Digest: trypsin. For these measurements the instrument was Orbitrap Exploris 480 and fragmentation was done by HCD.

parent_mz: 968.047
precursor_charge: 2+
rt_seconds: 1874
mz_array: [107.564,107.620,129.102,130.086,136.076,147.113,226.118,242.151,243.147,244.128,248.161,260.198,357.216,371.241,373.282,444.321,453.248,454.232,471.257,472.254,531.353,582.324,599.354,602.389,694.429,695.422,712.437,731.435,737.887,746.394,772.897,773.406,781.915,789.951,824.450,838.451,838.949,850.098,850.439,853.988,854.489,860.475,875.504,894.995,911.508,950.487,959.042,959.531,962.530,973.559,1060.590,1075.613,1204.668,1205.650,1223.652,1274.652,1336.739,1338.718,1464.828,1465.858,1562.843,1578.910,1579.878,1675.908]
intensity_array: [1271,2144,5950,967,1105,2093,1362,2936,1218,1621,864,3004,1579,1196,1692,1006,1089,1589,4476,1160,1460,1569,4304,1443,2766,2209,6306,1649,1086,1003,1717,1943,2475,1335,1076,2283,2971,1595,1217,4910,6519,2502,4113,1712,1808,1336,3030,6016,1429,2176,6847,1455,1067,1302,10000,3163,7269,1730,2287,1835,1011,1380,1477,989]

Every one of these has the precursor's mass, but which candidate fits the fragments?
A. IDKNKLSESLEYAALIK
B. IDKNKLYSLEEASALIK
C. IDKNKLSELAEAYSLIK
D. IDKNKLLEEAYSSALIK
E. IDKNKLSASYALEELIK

Option B. The matched b and y ions number 19 for A, 29 for B, 17 for C, 20 for D and 17 for E.

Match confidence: secure
Fragment matches: 147.113 is y1; 260.198 is y2; 373.282 is y3; 444.321 is y4; 531.353 is y5; 602.389 is y6; 731.435 is y7; 860.475 is y8; 973.559 is y9; 1060.590 is y10; 1223.652 is y11; 1336.739 is y12; 1464.828 is y13; 789.951 is y14++; 853.988 is y15++; 911.508 is y16++; 357.216 is b3; 471.257 is b4; 599.354 is b5; 712.437 is b6; 875.504 is b7; 962.530 is b8; 1075.613 is b9; 1204.668 is b10; 746.394 is b13++; 781.915 is b14++; 1675.908 is b15; 838.451 is b15++; 894.995 is b16++; 129.102 is y1-H2O; 130.086 is y1-NH3; 1205.650 is y11-H2O; 453.248 is b4-H2O; 454.232 is b4-NH3; 582.324 is b5-NH3; 694.429 is b6-H2O; 695.422 is b6-NH3; 737.887 is b13-NH3++; 772.897 is b14-H2O++; 773.406 is b14-NH3++; 959.042 is prec-H2O++; 959.531 is prec-NH3++; 243.147 is int(KN); 244.128 is int(DK); 371.241 is int(KNK); 136.076 is imm. Y; 838.949 is b15++ 13C; 854.489 is y15++ 13C